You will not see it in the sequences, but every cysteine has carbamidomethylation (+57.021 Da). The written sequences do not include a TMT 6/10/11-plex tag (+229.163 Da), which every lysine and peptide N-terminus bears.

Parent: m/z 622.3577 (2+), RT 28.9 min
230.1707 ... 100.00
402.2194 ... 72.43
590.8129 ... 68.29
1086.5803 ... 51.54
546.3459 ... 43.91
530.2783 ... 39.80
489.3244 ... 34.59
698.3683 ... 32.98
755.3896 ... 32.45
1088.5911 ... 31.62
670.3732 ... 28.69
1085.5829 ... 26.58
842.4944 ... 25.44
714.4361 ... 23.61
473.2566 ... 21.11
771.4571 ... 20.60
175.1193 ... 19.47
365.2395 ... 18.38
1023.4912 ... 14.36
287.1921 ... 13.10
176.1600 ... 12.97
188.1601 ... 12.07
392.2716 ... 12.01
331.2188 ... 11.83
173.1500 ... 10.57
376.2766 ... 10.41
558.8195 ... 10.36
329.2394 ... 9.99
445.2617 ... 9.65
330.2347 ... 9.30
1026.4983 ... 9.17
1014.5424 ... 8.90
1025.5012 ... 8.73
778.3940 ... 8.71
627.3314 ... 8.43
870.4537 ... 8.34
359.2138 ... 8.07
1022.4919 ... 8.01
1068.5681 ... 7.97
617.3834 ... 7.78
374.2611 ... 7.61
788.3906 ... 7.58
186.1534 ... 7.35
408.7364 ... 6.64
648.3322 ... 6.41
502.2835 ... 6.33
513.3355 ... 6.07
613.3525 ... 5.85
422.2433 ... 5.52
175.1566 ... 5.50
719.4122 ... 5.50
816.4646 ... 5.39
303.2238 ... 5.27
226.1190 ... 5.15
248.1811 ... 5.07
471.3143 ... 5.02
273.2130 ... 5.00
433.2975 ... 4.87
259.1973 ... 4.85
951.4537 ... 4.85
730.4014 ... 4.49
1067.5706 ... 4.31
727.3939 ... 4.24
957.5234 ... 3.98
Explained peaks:
intact tag 230.1707
b2 402.2194
y3 546.3459
b4 530.2783
y2 489.3244
b6 698.3683
b7 755.3896
a6 670.3732
y7 842.4944
y5 714.4361
b3 473.2566
y6 771.4571
b1 287.1921
y1 376.2766
a3 445.2617
b5 627.3314
y4 617.3834
a4 502.2835
p-H2O^2+ 613.3525
int AGP 226.1190
y2-H2O 471.3143
a1 259.1973
a7 727.3939
y8 957.5234
Assignment: GDAGPAGP[Oxidation]K
Confidence: very likely, 90%
Lower-ranked matches: none in contention
Molecular formula: C48[13C]8H92N12[15N]2O17 | Mass error: +2.8 ppm | Matched intensity: 54% | Bond coverage: 8 of 8 | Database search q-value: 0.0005 | From protein: Collagen alpha-1(I) chain (Col1a1, P11087) | Species: Mus musculus

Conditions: This one is from Mus musculus. Mouse model of Parkinson disease expressing A53T alpha-synuclein was compared with the same model carrying a mild mitochondrial protein import clogger (Ant1 mutant). Detergent-insoluble fractions of spinal cord were analysed by TMT proteomics to find co-aggregating mitochondrial proteins. Recorded for this sample: material: spinal cord, Triton X-100 insoluble fraction; extract: 0.5% Triton X-100 insoluble fraction. The digestion used trypsin. The mass spectrometer was Orbitrap Fusion Lumos.